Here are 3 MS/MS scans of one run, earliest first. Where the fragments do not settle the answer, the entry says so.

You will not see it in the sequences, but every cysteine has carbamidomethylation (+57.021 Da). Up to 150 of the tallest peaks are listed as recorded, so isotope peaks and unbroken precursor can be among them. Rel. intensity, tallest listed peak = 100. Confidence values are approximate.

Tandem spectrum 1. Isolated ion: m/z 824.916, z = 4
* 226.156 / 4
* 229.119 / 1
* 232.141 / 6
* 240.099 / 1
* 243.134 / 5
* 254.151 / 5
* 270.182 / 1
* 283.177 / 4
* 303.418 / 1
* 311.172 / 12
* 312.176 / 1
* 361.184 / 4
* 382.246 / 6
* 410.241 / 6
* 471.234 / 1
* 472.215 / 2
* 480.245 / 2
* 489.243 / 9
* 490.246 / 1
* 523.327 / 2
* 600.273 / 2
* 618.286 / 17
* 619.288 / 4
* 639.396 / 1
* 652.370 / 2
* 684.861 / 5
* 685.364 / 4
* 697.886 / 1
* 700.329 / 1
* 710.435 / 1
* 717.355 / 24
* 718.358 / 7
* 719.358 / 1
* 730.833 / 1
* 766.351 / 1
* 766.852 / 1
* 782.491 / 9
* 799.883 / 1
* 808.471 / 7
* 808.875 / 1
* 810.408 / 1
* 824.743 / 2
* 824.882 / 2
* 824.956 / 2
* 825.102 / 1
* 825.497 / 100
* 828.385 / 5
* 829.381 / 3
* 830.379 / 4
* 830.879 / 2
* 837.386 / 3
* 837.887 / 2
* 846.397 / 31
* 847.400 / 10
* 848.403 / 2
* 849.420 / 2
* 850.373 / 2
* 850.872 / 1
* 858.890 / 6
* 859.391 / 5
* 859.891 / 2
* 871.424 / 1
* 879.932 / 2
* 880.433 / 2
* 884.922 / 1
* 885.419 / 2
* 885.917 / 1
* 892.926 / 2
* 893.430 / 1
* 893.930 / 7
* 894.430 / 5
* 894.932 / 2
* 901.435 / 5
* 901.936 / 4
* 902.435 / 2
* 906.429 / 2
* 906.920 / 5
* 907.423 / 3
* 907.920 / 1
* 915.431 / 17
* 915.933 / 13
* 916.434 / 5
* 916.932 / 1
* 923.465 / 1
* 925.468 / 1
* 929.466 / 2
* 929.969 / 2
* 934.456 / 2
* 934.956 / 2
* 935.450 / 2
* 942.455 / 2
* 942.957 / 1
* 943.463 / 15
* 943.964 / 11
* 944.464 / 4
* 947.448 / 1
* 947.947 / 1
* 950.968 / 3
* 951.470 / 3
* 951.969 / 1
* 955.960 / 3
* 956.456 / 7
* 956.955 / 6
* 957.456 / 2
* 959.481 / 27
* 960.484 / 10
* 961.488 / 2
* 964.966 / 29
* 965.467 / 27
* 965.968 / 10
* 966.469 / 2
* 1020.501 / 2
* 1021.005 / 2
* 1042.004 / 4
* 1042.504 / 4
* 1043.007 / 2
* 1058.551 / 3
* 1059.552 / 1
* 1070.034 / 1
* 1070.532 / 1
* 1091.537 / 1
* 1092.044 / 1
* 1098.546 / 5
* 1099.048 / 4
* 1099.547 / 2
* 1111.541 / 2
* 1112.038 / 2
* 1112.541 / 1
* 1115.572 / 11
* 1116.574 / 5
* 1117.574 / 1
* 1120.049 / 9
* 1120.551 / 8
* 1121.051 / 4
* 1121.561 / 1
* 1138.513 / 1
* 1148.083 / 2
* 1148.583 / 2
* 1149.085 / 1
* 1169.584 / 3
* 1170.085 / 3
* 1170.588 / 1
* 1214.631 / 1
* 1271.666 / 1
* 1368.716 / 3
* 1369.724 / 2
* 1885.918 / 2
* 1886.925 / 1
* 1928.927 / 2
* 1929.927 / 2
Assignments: 232.141 [y(2)], 361.184 [y(3)], 489.243 [y(4)], 618.286 [y(5)], 717.355 [y(6)], 846.397 [y(7)], 959.481 [y(8)], 480.245 [y(8)^2], 1058.551 [y(9)], 1115.572 [y(10)], 1214.631 [y(11)], 1271.666 [y(12)], 1368.716 [y(13)], 684.861 [y(13)^2], 1138.513 [b(11)], 730.833 [b(14)^2], 766.351 [b(15)^2], 830.379 [b(16)^2], 858.890 [b(17)^2], 915.431 [b(18)^2], 1928.927 [b(19)], 964.966 [b(19)^2], 1042.004 [b(21)^2], 1091.537 [b(22)^2], 1120.049 [b(23)^2], 1169.584 [b(24)^2], 471.234 [y(4)-18], 472.215 [y(4)-17], 600.273 [y(5)-18], 700.329 [y(6)-17], 828.385 [y(7)-18], 942.455 [y(8)-17], 1098.546 [y(10)-17], 850.373 [b(17)-17^2], 906.429 [b(18)-18^2], 906.920 [b(18)-17^2], 955.960 [b(19)-18^2], 956.456 [b(19)-17^2], 1111.541 [b(23)-17^2], 1099.547 [prec^3], 229.119 [internal-EV], 243.134 [internal-IE], 254.151 [internal-VPG], 270.182 [internal-GLV], 311.172 [internal-PGVG], 410.241 [internal-PGVGV], 523.327 [internal-PGVGVI], 312.176 [internal-PGVG 13C], 490.246 [y(4) 13C], 619.288 [y(5) 13C], 685.364 [y(13)^2 13C], 718.358 [y(6) 13C], 719.358 [y(6) 13C2], 766.852 [b(15)^2 13C], 829.381 [y(7)-18 13C], 830.879 [b(16)^2 13C], 847.400 [y(7) 13C], 848.403 [y(7) 13C2], 850.872 [b(17)-17^2 13C], 859.391 [b(17)^2 13C], 859.891 [b(17)^2 13C2], 907.423 [b(18)-17^2 13C], 907.920 [b(18)-17^2 13C2], 915.933 [b(18)^2 13C], 916.434 [b(18)^2 13C2], 916.932 [b(18)^2 13C3], 956.955 [b(19)-17^2 13C], 957.456 [b(19)-17^2 13C2], 960.484 [y(8) 13C], 961.488 [y(8) 13C2], 965.467 [b(19)^2 13C], 965.968 [b(19)^2 13C2], 966.469 [b(19)^2 13C3], 1042.504 [b(21)^2 13C], 1043.007 [b(21)^2 13C2], 1059.552 [y(9) 13C], 1092.044 [b(22)^2 13C], 1112.038 [b(23)-17^2 13C], 1112.541 [b(23)-17^2 13C2], 1116.574 [y(10) 13C], 1117.574 [y(10) 13C2], 1120.551 [b(23)^2 13C], 1121.051 [b(23)^2 13C2], 1121.561 [b(23)^2 13C3], 1170.085 [b(24)^2 13C], 1170.588 [b(24)^2 13C2], 1369.724 [y(13) 13C], 1929.927 [b(19) 13C]
Leading candidate: GSSPLTGDHK(carb)DAHNAQGLVPGVGVIEVEQEGR (85%); something unlisted (15%)

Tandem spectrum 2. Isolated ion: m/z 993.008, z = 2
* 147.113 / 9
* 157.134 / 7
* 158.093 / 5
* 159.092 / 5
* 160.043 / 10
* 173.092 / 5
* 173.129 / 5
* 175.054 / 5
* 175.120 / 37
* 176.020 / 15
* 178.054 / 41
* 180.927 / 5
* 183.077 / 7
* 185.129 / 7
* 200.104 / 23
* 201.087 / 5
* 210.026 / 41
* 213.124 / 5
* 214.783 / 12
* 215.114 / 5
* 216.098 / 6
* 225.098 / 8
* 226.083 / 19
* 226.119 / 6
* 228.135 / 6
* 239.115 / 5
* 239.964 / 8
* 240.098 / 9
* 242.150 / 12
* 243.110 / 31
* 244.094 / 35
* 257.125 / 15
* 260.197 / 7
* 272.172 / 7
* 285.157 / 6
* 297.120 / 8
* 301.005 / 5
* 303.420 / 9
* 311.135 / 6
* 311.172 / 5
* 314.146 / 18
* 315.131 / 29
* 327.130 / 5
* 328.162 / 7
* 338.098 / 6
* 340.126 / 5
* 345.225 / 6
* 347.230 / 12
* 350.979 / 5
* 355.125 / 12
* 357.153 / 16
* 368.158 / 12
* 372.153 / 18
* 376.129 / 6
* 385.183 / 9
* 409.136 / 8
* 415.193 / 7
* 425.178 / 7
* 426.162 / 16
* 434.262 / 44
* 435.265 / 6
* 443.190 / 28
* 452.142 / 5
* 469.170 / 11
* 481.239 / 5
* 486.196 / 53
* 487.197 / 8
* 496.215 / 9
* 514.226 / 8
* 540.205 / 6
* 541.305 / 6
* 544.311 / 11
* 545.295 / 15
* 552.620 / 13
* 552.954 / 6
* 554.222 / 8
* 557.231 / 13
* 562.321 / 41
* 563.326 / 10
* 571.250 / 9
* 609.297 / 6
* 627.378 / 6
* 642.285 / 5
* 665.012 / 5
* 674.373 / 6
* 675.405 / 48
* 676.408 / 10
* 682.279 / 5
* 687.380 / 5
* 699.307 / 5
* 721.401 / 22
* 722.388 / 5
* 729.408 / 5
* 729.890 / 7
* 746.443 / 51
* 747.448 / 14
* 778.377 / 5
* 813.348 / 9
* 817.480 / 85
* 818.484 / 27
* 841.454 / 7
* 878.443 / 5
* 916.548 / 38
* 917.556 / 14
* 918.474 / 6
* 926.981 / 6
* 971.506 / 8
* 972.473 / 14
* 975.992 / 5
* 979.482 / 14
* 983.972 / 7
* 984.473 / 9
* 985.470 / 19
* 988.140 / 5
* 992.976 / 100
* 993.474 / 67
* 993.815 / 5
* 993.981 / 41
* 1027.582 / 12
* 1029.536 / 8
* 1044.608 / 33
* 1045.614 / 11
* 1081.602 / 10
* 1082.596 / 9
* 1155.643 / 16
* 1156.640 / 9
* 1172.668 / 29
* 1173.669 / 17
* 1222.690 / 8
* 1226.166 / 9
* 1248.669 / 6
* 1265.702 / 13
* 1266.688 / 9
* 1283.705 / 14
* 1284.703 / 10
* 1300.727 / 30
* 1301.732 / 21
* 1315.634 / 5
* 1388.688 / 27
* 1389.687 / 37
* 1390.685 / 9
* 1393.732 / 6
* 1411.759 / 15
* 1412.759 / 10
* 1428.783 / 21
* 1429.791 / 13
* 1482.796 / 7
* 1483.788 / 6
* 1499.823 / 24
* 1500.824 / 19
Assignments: 147.113 [y(1)], 260.197 [y(2)], 347.230 [y(3)], 434.262 [y(4)], 562.321 [y(5)], 675.405 [y(6)], 746.443 [y(7)], 817.480 [y(8)], 916.548 [y(9)], 1044.608 [y(10)], 1172.668 [y(11)], 1300.727 [y(12)], 1428.783 [y(13)], 1499.823 [y(14)], 243.110 [b(2)], 357.153 [b(3)], 486.196 [b(4)], 557.231 [b(5)], 813.348 [b(7)], 544.311 [y(5)-18], 545.295 [y(5)-17], 1027.582 [y(10)-17], 1155.643 [y(11)-17], 1283.705 [y(12)-17], 1411.759 [y(13)-17], 1482.796 [y(14)-17], 926.981 [y(17)-18^2], 225.098 [b(2)-18], 226.083 [b(2)-17], 340.126 [b(3)-17], 469.170 [b(4)-17], 540.205 [b(5)-17], 215.114 [a(2)], 157.134 [internal-AL-28], 173.092 [internal-EA-28], 183.077 [internal-EA-18], 185.129 [internal-AL], 200.104 [internal-AQ], 201.087 [internal-EA], 216.098 [internal-QS], 228.135 [internal-QV], 242.150 [internal-LQ], 244.094 [internal-NE], 257.125 [internal-QQ], 297.120 [internal-NEA-18], 315.131 [internal-NEA], 328.162 [internal-AQQ], 372.153 [internal-QNE], 385.183 [internal-QQQ], 443.190 [internal-QNEA], 435.265 [y(4) 13C], 487.197 [b(4) 13C], 563.326 [y(5) 13C], 676.408 [y(6) 13C], 747.448 [y(7) 13C], 818.484 [y(8) 13C], 917.556 [y(9) 13C], 1045.614 [y(10) 13C], 1156.640 [y(11)-17 13C], 1173.669 [y(11) 13C], 1284.703 [y(12)-17 13C], 1301.732 [y(12) 13C], 1412.759 [y(13)-17 13C], 1429.791 [y(13) 13C], 1483.788 [y(14)-17 13C], 1500.824 [y(14) 13C]
Leading candidate: (carb)-AQNEAQQQQVAALQSSLK (55%); something unlisted (45%)

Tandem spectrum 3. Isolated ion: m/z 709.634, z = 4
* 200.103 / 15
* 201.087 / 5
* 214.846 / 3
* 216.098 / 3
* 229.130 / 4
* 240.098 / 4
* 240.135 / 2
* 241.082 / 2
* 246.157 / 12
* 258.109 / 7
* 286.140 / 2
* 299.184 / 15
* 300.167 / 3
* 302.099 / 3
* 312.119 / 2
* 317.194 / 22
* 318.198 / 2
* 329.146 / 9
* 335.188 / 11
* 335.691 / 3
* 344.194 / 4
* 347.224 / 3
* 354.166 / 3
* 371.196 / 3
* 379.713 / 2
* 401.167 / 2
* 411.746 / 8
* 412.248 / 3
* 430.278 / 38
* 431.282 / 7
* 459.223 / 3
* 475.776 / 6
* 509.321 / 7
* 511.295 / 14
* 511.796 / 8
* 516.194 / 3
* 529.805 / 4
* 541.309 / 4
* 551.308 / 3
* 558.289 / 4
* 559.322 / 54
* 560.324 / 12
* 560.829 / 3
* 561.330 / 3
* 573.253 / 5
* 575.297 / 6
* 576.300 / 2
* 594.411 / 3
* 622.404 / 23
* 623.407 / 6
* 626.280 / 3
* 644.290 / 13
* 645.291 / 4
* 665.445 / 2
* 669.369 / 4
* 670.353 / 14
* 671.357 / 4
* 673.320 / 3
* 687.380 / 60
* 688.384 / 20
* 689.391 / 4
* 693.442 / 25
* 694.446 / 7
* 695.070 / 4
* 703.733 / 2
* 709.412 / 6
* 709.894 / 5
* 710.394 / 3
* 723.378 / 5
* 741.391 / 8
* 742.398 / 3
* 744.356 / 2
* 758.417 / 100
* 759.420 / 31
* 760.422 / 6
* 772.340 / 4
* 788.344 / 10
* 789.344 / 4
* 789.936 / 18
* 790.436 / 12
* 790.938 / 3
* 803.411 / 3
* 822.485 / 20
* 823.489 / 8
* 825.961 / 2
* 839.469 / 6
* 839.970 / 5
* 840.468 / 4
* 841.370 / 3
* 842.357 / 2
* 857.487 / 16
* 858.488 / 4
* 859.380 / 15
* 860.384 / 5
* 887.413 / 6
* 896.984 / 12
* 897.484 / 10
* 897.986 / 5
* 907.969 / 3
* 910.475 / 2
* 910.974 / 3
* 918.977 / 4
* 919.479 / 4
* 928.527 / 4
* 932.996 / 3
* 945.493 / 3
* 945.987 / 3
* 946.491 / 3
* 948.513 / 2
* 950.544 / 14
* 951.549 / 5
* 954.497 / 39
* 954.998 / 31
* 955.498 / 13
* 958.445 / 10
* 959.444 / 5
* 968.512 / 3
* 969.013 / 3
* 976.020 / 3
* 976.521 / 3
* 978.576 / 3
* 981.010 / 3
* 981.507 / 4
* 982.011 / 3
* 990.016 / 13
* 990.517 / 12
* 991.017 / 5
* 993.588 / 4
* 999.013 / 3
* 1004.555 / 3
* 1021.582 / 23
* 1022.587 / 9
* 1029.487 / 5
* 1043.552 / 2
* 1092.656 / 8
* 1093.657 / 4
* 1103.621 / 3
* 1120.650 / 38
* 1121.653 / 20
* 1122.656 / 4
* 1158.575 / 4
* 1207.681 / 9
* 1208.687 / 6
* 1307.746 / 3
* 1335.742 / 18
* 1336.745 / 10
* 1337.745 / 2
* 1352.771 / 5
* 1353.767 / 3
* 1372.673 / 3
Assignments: 246.157 [y(2)], 317.194 [y(3)], 430.278 [y(4)], 559.322 [y(5)], 687.380 [y(6)], 344.194 [y(6)^2], 758.417 [y(7)], 379.713 [y(7)^2], 857.487 [y(8)], 928.527 [y(9)], 1043.552 [y(10)], 1158.575 [y(11)], 1372.673 [y(13)], 907.969 [y(17)^2], 299.184 [b(2)], 509.321 [b(4)], 622.404 [b(5)], 693.442 [b(6)], 347.224 [b(6)^2], 822.485 [b(7)], 411.746 [b(7)^2], 950.544 [b(8)], 475.776 [b(8)^2], 1021.582 [b(9)], 511.295 [b(9)^2], 1120.650 [b(10)], 1207.681 [b(11)], 1335.742 [b(12)], 789.936 [b(14)^2], 839.469 [b(15)^2], 896.984 [b(16)^2], 954.497 [b(17)^2], 990.016 [b(18)^2], 229.130 [y(2)-17], 300.167 [y(3)-17], 541.309 [y(5)-18], 669.369 [y(6)-18], 670.353 [y(6)-17], 335.188 [y(6)-18^2], 741.391 [y(7)-17], 371.196 [y(7)-17^2], 999.013 [y(19)-17^2], 1004.555 [b(9)-17], 1103.621 [b(10)-17], 945.493 [b(17)-18^2], 981.010 [b(18)-18^2], 981.507 [b(18)-17^2], 594.411 [a(5)], 665.445 [a(6)], 993.588 [a(9)], 1092.656 [a(10)], 1307.746 [a(12)], 200.103 [internal-QA], 201.087 [internal-AE], 216.098 [internal-SQ], 240.098 [internal-EQ-18], 258.109 [internal-EQ], 286.140 [internal-DAV], 302.099 [internal-DDA], 329.146 [internal-AEQ], 401.167 [internal-VDDA], 459.223 [internal-SQKD], 318.198 [y(3) 13C], 335.691 [y(6)-18^2 13C], 412.248 [b(7)^2 13C], 431.282 [y(4) 13C], 511.796 [b(9)^2 13C], 560.324 [y(5) 13C], 561.330 [y(5) 13C2], 623.407 [b(5) 13C], 671.357 [y(6)-17 13C], 688.384 [y(6) 13C], 689.391 [y(6) 13C2], 694.446 [b(6) 13C], 742.398 [y(7)-17 13C], 759.420 [y(7) 13C], 760.422 [y(7) 13C2], 790.436 [b(14)^2 13C], 790.938 [b(14)^2 13C2], 823.489 [b(7) 13C], 839.970 [b(15)^2 13C], 840.468 [b(15)^2 13C2], 858.488 [y(8) 13C], 897.484 [b(16)^2 13C], 897.986 [b(16)^2 13C2], 945.987 [b(17)-18^2 13C], 946.491 [b(17)-18^2 13C2], 951.549 [b(8) 13C], 954.998 [b(17)^2 13C], 955.498 [b(17)^2 13C2], 982.011 [b(18)-17^2 13C], 990.517 [b(18)^2 13C], 991.017 [b(18)^2 13C2], 1022.587 [b(9) 13C], 1093.657 [a(10) 13C], 1121.653 [b(10) 13C], 1122.656 [b(10) 13C2], 1208.687 [b(11) 13C], 1336.745 [b(12) 13C], 1337.745 [b(12) 13C2]
Leading candidate: (carb)-VRPLLAEQAVSQKDVDDAVAQELAAR (75%); something unlisted (25%)

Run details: Sample from Candidatus Nitrospira inopinata. The enzyme used for digestion was trypsin. The instrument was Q Exactive HF, and the fragmentation method was HCD.